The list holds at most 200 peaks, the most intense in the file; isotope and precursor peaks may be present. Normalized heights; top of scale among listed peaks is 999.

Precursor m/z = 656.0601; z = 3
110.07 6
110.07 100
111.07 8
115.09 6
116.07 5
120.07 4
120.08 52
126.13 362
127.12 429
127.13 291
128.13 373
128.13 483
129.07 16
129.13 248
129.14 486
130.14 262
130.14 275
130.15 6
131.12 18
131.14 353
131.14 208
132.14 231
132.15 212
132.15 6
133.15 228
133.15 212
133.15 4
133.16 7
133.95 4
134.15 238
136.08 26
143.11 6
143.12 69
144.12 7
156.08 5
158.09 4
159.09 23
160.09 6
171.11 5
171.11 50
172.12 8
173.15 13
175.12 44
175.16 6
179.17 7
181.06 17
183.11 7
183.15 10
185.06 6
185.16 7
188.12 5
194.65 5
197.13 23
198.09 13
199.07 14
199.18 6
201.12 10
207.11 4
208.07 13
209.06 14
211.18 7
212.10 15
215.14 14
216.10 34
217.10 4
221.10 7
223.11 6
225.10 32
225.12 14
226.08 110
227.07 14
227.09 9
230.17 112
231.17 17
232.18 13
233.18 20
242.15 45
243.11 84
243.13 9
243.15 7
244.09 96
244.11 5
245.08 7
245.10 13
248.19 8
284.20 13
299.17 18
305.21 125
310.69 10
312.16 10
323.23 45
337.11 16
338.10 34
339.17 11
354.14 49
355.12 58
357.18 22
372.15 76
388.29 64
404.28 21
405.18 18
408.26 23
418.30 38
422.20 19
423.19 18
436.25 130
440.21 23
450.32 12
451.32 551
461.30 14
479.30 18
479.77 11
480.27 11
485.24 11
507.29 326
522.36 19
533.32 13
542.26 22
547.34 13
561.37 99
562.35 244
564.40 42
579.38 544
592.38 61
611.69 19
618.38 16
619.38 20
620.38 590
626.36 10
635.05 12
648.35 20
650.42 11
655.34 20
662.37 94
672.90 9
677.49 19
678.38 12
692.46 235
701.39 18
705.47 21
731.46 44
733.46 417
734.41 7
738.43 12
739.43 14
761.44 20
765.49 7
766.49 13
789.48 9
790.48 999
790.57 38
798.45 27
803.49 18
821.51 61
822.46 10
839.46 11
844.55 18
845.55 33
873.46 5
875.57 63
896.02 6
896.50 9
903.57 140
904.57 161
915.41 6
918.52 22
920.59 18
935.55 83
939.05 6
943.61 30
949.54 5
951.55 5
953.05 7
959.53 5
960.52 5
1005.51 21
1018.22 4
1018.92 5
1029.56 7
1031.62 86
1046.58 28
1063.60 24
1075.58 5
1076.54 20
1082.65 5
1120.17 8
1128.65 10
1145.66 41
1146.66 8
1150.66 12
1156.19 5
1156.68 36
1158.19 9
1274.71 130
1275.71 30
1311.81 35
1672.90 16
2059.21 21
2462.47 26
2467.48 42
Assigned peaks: 451.32 y1 +K(+304.21), 579.38 y2 +Q, 692.46 y3 +I, 821.51 y4 +E, 935.55 y5 +N, 1063.60 y6 +Q, 436.25 b1 +(+304.21)-M, 507.29 b2 +A, 620.38 b3 +I, 733.46 b4 +L, 790.48 b5 +G, 903.57 b6 +I, 1031.62 b7 +Q, 1145.66 b8 +N, 1274.71 b9 +E, 561.37 y2-H2O, 562.35 y2-NH3, 803.49 y4-H2O, 918.52 y5-NH3, 1046.58 y6-NH3, 1128.65 b8-NH3, 408.26 a1, 479.30 a2, 592.38 a3, 705.47 a4, 875.57 a6, 143.12 internal-LG-CO, 171.11 internal-LG, 215.14 internal-EI-CO, 216.10 internal-NE-CO, 225.12 internal-EI-H2O, 226.08 internal-NE-H2O, 242.15 internal-IQ, 243.11 internal-QN, 243.13 internal-EI, 244.09 internal-NE, 284.20 internal-ILG, 299.17 internal-GIQ, 339.17 internal-NEI-H2O, 354.14 internal-QNE-H2O, 357.18 internal-NEI, 372.15 internal-QNE, 485.24 internal-IQNE, 305.21 cleaved tag, 126.13 reporter ion, 127.12 reporter ion, 127.13 reporter ion, 128.13 reporter ion, 128.13 reporter ion, 129.13 reporter ion, 129.14 reporter ion, 130.14 reporter ion, 130.14 reporter ion, 130.15 reporter ion, 131.14 reporter ion, 131.14 reporter ion, 132.14 reporter ion, 132.15 reporter ion, 132.15 reporter ion, 133.15 reporter ion, 133.15 reporter ion, 133.15 reporter ion, 133.16 reporter ion, 134.15 reporter ion, 144.12 internal-LG-CO 13C, 172.12 internal-LG 13C, 217.10 internal-NE-CO 13C, 227.09 internal-NE-H2O 13C, 243.15 internal-IQ 13C, 245.10 internal-NE 13C, 904.57 b6 13C, 1146.66 b8 13C, 1275.71 b9 13C
Suggested sequence: (+304.21)-MAILGIQNEIQK(+304.21) 99%
Molecular formula: C75[13C]14H154N18[15N]4O24S | Calculated monoisotopic mass: 1965.1578 Da | Mass error: +0.3 ppm | From protein: Alpha-actinin-3 (LOC103058086, A0A9F2WJ77) | Residues: 574-585 | Protein's organism: Python bivittatus | Order taken from the database: none

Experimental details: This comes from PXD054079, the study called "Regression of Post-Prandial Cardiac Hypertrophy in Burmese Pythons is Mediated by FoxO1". Species: Python bivittatus. The sample: material: heart ventricle tissue; mixed: pooled feeding timepoints (TMT multiplex). enzyme=trypsin. The data come from Q Exactive HF-X. Peaks come from MaxQuant's processed lists, in which most multiply charged fragments are given as 1+.